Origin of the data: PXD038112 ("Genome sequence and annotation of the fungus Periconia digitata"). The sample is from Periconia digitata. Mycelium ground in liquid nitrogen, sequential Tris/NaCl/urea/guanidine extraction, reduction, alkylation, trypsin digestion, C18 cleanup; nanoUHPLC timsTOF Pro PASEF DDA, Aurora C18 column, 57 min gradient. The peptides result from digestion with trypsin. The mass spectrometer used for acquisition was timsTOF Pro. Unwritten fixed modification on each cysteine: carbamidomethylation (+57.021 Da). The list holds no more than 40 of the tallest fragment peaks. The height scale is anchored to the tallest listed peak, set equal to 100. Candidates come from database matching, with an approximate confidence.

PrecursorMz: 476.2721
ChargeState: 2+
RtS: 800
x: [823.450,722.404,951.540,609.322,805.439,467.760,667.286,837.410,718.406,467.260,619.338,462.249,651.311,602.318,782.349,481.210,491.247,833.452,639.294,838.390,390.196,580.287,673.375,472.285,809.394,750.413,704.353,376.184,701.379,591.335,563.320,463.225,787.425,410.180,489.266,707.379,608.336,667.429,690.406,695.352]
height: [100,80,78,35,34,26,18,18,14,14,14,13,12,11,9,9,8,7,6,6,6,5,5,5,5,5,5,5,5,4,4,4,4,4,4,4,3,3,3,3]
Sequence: KTLFEVSK, probability 0.99
Modified residues: none
Chemical formula: C44H74N10O13
Intensity explained: 74%
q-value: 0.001
Taxon: Periconia digitata
Peptide ends: one end was not made by the enzyme
Matched peaks: int. FEV at 376.184; int. LFE at 390.196; y4 at 462.249; parent-NH3(2+) at 467.760; b4-H2O at 472.285; int. LFEV at 489.266; int. TLFE at 491.247; b5-NH3 at 602.318; y5 at 609.322; b5 at 619.338; b6-NH3 at 701.379; b6 at 718.406; y6 at 722.404; b7-H2O at 787.425; b7 at 805.439; y7 at 823.450; parent at 951.540